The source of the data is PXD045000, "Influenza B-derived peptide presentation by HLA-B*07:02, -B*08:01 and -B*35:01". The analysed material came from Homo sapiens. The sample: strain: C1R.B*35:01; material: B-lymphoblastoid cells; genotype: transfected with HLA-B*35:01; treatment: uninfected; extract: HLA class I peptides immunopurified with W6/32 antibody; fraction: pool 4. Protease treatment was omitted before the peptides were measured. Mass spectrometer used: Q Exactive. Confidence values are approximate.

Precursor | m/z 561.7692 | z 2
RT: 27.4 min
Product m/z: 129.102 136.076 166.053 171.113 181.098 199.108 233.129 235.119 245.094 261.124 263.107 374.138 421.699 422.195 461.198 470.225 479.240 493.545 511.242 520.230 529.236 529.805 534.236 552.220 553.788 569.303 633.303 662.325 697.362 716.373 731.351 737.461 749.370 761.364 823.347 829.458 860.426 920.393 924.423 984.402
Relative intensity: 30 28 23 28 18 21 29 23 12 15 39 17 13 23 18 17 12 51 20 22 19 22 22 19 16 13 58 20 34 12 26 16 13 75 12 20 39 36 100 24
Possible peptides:
* TPYQVRDPM(+15.99): almost certain, 99%
Modifications: oxidation on M9; Chemical formula: C48H75N13O16S; Calculated mass: 1121.5175 Da; Precursor mass error: +5.6 ppm; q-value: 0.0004; Precursor neutral mass: 1121.524 Da
Fragment annotation:
924.423 → y7
761.364 → y6
633.303 → y5
860.426 → b7
263.107 → y2
697.362 → y6-CH4SO
233.129 → int PY-CO
171.113 → a2
136.076 → Imm-Y
166.053 → y1
534.236 → y4
199.108 → b2
511.242 → y8 2+
181.098 → b2-H2O
261.124 → int PY
569.303 → y5-CH4SO
245.094 → y2-H2O
479.240 → b8 2+